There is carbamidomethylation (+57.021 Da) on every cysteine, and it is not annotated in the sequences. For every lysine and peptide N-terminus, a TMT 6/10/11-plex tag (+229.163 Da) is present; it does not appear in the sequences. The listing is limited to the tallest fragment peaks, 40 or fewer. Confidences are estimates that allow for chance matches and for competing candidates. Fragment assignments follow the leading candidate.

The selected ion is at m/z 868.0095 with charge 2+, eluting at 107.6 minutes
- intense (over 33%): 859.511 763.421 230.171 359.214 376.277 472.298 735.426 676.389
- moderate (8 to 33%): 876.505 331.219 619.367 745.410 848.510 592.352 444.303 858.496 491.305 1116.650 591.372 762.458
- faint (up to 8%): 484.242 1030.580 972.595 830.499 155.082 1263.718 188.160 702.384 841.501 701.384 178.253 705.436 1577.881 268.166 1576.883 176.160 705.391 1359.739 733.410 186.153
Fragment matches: 376.277 y1 +K, 491.305 y2 +D, 592.352 y3 +T, 705.436 y4 +I, 762.458 y5 +G, 859.511 y6 +P, 972.595 y7 +I, 1116.650 y9 +GS, 1263.718 y10 +F, 359.214 b1 +E, 472.298 b2 +L, 619.367 b3 +F, 676.389 b4 +G, 763.421 b5 +S, 876.505 b6 +I, 1030.580 b8 +PG, 1359.739 b11 +ITD, 841.501 y6-H2O, 745.410 b5-H2O, 858.496 b6-H2O, 331.219 a1, 444.303 a2, 591.372 a3, 735.426 a5, 848.510 a6, 155.082 int. PG, 268.166 int. IPG, 484.242 int. PGITD, 230.171 cleaved tag
Rank 1: ELFGSIPGITDK (almost certain)
Mods: only the fixed ones
Elemental formula: C74[13C]8H133N15[15N]2O23
Precursor error: +4.3 ppm
Matched intensity: 94%
Bonds covered: 11 of 11
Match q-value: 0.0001
Protein: Anaerobic ribonucleoside-triphosphate reductase (Dhaf_0351, B8G1P5)
Protein's organism: Desulfitobacterium hafniense
Observed mass: 1734.004 Da
Order not fixed by the main ion series: none

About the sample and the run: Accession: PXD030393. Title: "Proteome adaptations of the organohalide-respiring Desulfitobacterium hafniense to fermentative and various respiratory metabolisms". Species of origin: Desulfitobacterium hafniense DCB-2. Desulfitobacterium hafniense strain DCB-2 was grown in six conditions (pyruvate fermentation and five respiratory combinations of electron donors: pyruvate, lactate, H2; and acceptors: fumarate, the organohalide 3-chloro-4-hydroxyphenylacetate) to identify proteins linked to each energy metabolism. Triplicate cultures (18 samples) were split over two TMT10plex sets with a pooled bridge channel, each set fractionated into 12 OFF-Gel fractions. Sample conditions: strain: DCB-2; material: cells; extract: OFF-Gel peptide fraction; fraction: 01. Proteins were subjected to digestion with trypsin. Instrument: Orbitrap Fusion Lumos, HCD.